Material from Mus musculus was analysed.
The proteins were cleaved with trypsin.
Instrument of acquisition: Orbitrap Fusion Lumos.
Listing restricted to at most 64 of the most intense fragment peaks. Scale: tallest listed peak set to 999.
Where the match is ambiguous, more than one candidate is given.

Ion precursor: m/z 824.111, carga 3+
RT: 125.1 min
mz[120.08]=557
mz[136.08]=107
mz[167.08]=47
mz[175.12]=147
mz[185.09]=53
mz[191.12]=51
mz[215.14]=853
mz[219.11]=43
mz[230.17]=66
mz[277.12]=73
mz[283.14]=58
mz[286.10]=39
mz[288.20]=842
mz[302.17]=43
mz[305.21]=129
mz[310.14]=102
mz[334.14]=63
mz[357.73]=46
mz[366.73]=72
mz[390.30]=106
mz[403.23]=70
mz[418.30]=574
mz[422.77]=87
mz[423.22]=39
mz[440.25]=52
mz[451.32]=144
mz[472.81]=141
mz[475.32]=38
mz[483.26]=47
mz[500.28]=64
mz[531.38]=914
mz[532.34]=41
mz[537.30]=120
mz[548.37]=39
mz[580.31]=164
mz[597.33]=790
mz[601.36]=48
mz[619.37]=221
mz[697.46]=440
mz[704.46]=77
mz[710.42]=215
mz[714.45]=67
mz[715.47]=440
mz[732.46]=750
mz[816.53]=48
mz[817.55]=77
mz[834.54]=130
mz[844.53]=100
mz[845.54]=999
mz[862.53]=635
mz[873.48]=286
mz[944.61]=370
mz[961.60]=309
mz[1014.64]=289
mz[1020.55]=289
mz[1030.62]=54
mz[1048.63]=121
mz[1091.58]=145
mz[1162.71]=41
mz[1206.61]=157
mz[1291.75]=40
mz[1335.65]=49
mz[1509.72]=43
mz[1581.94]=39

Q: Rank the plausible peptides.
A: [TMTpro]-LLPSFVSSEN[Deamidated]AFYLPPDLR (very strong)

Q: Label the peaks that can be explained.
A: 175.12 y1, 288.20 y2, 403.23 y3, 500.28 y4, 597.33 y5, 710.42 y6, 873.48 y7, 1020.55 y8, 1091.58 y9, 1206.61 y10, 1335.65 y11, 1509.72 y13, 418.30 b1, 531.38 b2, 715.47 b4, 862.53 b5, 961.60 b6, 1048.63 b7, 483.26 y4-17, 580.31 y5-17, 697.46 b4-18, 844.53 b5-18, 1030.62 b7-18, 390.30 a1, 834.54 a5, 167.08 PS-18 internal, 185.09 PS internal, 191.12 AF-28 internal, 219.11 AF internal, 310.14 PPD internal, 334.14 N[Deamidated]AF internal, 423.22 LPPD internal, 120.08 imm. F, 136.08 imm. Y, 305.21 whole tag

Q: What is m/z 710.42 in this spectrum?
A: That's y6 at m/z 710.42, in other words the last 6 residues (LPPDLR), charge 1+.